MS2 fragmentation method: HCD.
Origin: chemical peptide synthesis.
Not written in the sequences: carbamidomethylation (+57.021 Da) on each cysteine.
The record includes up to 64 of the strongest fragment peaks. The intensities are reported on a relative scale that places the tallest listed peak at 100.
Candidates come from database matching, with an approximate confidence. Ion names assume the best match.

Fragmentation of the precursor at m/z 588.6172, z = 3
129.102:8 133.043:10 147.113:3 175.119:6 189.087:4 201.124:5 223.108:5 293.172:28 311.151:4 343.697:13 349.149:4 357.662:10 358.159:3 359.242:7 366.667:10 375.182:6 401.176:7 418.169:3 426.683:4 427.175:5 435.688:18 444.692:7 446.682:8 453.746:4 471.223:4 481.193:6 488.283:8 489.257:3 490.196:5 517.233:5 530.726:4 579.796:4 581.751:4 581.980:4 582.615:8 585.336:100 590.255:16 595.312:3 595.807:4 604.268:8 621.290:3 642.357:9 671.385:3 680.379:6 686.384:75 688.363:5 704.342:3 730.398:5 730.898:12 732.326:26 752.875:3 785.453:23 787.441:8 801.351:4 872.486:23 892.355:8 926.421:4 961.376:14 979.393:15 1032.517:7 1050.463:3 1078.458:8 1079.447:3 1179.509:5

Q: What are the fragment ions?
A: 175.119 = y1 +R, 359.242 = y3 +AI, 488.283 = y4 +E, 585.336 = y5 +P, 293.172 = y5²⁺, 686.384 = y6 +T, 343.697 = y6²⁺, 785.453 = y7 +V, 872.486 = y8 +S, 1032.517 = y9 +C, 517.233 = b5, 604.268 = b6 +S, 732.326 = b7 +Q, 366.667 = b7²⁺, 892.355 = b8 +C, 446.682 = b8²⁺, 979.393 = b9 +S, 490.196 = b9²⁺, 1078.458 = b10 +V, 1179.509 = b11 +T, 590.255 = b11²⁺, 357.662 = b7-H2O²⁺, 358.159 = b7-NH3²⁺, 961.376 = b9-H2O, 481.193 = b9-H2O²⁺, 530.726 = b10-H2O²⁺, 581.751 = b11-NH3²⁺, 189.087 = a2, 1050.463 = a10, 582.615 = p-H2O³⁺, 201.124 = int(VT), 133.043 = Imm-C(cam)

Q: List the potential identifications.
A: DTRSGSQCSVTPEAIR
Est. probability: 99%

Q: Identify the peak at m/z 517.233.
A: Peak at m/z 517.233, assigned b5: the first 5 residues (DTRSG), charge 1+.

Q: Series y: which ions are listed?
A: y1, y3, y4, y5, y6, y7, y8 and y9.